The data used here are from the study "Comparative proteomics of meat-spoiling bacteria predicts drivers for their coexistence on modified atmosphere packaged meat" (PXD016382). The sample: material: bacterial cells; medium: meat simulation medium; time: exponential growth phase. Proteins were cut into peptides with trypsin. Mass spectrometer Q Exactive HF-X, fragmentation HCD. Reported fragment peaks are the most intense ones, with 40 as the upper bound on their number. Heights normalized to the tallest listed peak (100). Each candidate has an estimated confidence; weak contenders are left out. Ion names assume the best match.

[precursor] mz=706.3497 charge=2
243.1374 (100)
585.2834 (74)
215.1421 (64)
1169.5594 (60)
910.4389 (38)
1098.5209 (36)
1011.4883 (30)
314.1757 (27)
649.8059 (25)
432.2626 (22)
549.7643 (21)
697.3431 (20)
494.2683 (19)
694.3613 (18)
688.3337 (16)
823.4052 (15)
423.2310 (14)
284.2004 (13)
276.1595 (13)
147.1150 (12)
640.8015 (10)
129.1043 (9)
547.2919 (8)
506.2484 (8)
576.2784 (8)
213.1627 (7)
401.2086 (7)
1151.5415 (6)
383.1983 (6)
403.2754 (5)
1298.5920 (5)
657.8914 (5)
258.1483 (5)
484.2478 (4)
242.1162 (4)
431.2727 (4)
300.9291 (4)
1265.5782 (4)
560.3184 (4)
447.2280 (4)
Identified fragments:
mz,ion
147.12,y1
276.16,y2
432.26,y3
547.29,y4
694.36,y5
823.41,y6
910.44,y7
1011.49,y8
506.25,y8²⁺
1098.52,y9
549.76,y9²⁺
1169.56,y10
585.28,y10²⁺
649.81,y11²⁺
243.14,b2
314.18,b3
401.21,b4
1265.58,b11
129.10,y1-H2O
258.15,y2-H2O
1151.54,y10-H2O
576.28,y10-H2O²⁺
640.80,y11-H2O²⁺
383.20,b4-H2O
484.25,b5-H2O
215.14,a2
697.34,precursor-H2O²⁺
Possible peptides:
  LEASTSEFDREK (0.99)
Calculated mass: 1410.6627 Da | Peptide ends: one end was not made by the enzyme